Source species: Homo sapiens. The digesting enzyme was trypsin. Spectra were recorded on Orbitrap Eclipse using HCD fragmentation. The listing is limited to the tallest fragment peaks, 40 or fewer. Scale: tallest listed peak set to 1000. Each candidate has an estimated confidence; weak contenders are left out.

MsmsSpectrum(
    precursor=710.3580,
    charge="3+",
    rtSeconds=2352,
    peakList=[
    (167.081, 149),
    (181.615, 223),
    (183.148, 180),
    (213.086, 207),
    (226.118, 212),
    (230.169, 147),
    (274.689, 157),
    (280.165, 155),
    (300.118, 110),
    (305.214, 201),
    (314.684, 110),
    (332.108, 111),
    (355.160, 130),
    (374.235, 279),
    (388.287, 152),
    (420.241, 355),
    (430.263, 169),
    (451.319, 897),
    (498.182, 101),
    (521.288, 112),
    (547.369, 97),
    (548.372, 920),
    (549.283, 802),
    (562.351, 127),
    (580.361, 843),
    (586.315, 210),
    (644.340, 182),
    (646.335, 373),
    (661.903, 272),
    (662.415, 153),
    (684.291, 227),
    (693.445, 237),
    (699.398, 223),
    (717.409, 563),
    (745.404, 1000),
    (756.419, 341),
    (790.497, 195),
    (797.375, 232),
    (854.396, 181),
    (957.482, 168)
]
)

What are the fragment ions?
451.319,y1 +K(+304.21)
548.372,y2 +P
274.689,y2++
662.415,y3 +N
684.291,b3 +(+304.21)-S(+79.97)PD
797.375,b4 +L
854.396,b5 +G
586.315,b3-H3PO4
699.398,b4-H3PO4
756.419,b5-H3PO4
355.160,internal PQE
305.214,intact tag

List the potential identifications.
  (+304.21)-S(+79.97)PDLGPQEQMNPK(+304.21) [near certain, 99%]

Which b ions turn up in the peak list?
b3, b4 and b5.